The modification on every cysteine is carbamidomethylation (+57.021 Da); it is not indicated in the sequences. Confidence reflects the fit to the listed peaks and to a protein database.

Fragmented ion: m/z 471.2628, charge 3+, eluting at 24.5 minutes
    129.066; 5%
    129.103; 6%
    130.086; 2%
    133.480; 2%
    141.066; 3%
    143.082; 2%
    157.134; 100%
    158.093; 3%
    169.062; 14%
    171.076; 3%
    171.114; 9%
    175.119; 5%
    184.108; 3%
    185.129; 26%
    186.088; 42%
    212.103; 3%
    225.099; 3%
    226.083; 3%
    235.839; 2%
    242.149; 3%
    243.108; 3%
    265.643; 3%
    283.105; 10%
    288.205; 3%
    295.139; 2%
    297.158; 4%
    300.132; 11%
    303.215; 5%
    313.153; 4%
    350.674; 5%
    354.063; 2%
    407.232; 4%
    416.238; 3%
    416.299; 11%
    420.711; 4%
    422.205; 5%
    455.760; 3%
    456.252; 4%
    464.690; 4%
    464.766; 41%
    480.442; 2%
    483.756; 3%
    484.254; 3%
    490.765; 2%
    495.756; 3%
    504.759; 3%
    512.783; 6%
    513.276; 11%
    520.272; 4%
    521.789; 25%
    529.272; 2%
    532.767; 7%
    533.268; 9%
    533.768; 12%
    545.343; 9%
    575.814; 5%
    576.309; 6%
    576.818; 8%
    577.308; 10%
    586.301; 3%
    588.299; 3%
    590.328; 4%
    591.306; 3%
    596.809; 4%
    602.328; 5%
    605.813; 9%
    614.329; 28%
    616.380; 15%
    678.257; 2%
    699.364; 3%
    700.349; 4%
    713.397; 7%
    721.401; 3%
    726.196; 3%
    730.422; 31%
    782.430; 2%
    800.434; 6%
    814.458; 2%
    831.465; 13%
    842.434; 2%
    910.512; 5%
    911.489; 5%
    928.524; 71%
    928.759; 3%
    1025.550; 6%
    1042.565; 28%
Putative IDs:
1. ALGQNPTNAEIRK, high
Modified residues: none
Precursor error: +6.1 ppm
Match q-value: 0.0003
Organism: Pogona vitticeps
Precursor neutral mass: 1410.767 Da
Fragment ions:
mz,ion
129.103,y1-18
130.086,y1-17
157.134,a2
158.093,internal GQ-28
171.114,internal LG
184.108,internal NP-28
185.129,b2
186.088,internal GQ
212.103,internal NP
242.149,b3
243.108,internal QN
295.139,internal NPT-18
300.132,internal GQN
303.215,y2
313.153,internal NPT
407.232,y7-18(2+)
416.238,y7(2+)
416.299,y3
455.760,y8-18(2+)
456.252,y8-17(2+)
464.766,y8(2+)
484.254,b5
512.783,y9-18(2+)
513.276,y9-17(2+)
521.789,y9(2+)
545.343,y4
576.818,y10-18(2+)
577.308,y10-17(2+)
605.813,y11-17(2+)
614.329,y11(2+)
616.380,y5
713.397,y6-17
730.422,y6
831.465,y7
910.512,y8-18
911.489,y8-17
928.524,y8
1025.550,y9-17
1042.565,y9

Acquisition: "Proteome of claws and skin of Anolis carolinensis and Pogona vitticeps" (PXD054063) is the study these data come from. Species listed for the study: Anolis carolinensis and Pogona vitticeps. Experimental condition: material: back skin. The proteins were cleaved with trypsin. Instrument: Orbitrap Exploris 480; fragmentation: HCD.